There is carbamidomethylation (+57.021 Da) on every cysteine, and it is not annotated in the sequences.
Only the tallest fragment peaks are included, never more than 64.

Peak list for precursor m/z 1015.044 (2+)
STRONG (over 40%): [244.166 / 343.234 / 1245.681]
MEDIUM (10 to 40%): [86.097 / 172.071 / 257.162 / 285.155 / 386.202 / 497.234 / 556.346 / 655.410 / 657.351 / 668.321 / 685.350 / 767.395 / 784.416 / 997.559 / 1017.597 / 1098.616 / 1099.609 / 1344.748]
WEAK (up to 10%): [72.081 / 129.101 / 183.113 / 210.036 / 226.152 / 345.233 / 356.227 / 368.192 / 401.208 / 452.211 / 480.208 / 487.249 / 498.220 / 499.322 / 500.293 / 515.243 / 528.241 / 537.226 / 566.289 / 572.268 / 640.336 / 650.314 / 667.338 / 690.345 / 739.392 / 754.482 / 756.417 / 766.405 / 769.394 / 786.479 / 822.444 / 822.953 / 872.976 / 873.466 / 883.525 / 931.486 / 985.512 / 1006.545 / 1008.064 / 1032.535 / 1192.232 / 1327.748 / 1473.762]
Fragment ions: 244.17 y2 +PK, 343.23 y3 +V, 499.32 y5 +GV, 556.35 y6 +G, 655.41 y7 +V, 754.48 y8 +V, 883.53 y9 +E, 997.56 y10 +N, 1098.62 y11 +T, 1245.68 y12 +F, 1344.75 y13 +V, 822.44 y16++ +EGL, 872.98 y17++ +T, 172.07 b2 +GN, 285.16 b3 +I, 386.20 b4 +T, 515.24 b5 +E, 572.27 b6 +G, 685.35 b7 +L, 784.42 b8 +V, 931.49 b9 +F, 1032.54 b10 +T, 1473.76 b14, 129.10 y1-H2O, 226.15 y2-H2O, 368.19 b4-H2O, 497.23 b5-H2O, 498.22 b5-NH3, 667.34 b7-H2O, 668.32 b7-NH3, 766.41 b8-H2O, 767.40 b8-NH3, 257.16 a3, 487.25 a5, 1006.55 precursor-NH3++, 72.08 immonium V, 86.10 immonium L/I, 822.95 y16++ M+1
Ranking:
1. GNITEGLVFTNEVVGGVVPK [99%]
Mods: none
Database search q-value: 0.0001
Protein match: Elongation factor G (fusA, A0ABR6VEI6)
Taxon: Pseudomonas taiwanensis
Observed mass: 2028.073 Da
Residues the ladder does not order: G1-N2, G16-V17, P19-K20

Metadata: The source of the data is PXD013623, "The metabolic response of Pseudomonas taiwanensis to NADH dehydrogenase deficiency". Sample organism: Pseudomonas taiwanensis. The study tests whether the three respiratory-chain NADH dehydrogenases of the obligate aerobe Pseudomonas taiwanensis are essential, and how knocking out their genes affects physiology and metabolism. Proteomes of wild type and knockout strains were sampled at early, mid and late exponential growth. Sample conditions: strain: VLB120; material: cells. Cleaved with trypsin. The instrument was 6550 iFunnel Q-TOF LC/MS.